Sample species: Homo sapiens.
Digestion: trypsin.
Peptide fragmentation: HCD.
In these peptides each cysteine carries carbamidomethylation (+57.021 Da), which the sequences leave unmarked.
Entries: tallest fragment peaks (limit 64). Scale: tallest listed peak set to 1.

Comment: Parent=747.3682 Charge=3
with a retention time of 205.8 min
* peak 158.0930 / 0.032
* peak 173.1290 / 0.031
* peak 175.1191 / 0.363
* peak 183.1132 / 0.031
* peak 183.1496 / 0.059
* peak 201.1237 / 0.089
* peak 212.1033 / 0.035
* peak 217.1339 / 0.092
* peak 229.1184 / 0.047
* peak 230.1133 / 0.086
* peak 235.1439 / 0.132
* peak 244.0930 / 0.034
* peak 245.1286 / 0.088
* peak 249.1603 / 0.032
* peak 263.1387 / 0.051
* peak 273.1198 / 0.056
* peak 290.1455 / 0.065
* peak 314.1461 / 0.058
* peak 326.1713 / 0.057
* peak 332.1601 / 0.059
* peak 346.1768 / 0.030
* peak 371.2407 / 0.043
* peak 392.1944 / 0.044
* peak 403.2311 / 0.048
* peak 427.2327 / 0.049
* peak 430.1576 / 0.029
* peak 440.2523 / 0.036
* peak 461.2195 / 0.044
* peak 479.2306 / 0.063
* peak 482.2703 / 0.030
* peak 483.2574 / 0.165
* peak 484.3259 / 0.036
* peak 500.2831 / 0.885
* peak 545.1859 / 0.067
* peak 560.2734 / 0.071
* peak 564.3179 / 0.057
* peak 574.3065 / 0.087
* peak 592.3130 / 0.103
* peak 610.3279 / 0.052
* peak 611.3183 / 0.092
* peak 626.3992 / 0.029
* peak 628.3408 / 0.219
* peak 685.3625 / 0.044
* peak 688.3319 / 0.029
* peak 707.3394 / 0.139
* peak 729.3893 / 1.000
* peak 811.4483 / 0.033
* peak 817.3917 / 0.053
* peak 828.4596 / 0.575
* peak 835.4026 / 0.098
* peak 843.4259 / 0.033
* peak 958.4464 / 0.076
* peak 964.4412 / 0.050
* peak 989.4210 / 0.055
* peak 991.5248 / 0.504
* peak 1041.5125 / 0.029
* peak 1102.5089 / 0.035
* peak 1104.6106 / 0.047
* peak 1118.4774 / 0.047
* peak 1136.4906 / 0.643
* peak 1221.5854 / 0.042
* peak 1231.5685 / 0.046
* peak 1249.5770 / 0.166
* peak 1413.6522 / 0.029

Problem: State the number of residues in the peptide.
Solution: It has 19 residues.

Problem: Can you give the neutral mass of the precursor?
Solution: First m/z − 1.00728, then × 3: 2239.083 Da.

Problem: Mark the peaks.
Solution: 175.12 is y1 +R | 290.15 is y2 +D | 403.23 is y3 +L | 500.28 is y4 +P | 628.34 is y5 +Q | 729.39 is y6 +T | 828.46 is y7 +V | 991.52 is y8 +Y | 1104.61 is y9 +I | 610.33 is y10++ +D | 245.13 is b2 +FP | 392.19 is b3 +F | 479.23 is b4 +S | 592.31 is b5 +I | 707.34 is b6 +D | 835.40 is b7 +Q | 964.44 is b8 +E | 1136.49 is b10 +GD | 1249.58 is b11 +I | 158.09 is y1-NH3 | 273.12 is y2-NH3 | 482.27 is y4-H2O | 483.26 is y4-NH3 | 611.32 is y5-NH3 | 461.22 is b4-H2O | 574.31 is b5-H2O | 817.39 is b7-H2O | 1118.48 is b10-H2O | 1231.57 is b11-H2O | 217.13 is a2 | 564.32 is a5 | 1221.59 is a11 | 173.13 is internal SI-CO | 183.11 is internal SI-H2O | 201.12 is internal SI | 212.10 is internal TQ-H2O | 229.12 is internal ID | 230.11 is internal TQ | 235.14 is internal YV-CO | 244.09 is internal DQ | 263.14 is internal YV | 326.17 is internal PLD | 332.16 is internal PFS | 430.16 is internal DQEG | 440.25 is internal TQPL | 560.27 is internal PFSID | 688.33 is internal PFSIDQ

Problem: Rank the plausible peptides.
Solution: FPFSIDQEGDIYVTQPLDR
Confidence: firm, 99%

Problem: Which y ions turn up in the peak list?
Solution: y1, y2, y3, y4, y5, y6, y7, y8, y9 and y10.

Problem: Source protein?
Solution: Cadherin-17 (CDH17, Q12864), residues 282 to 300.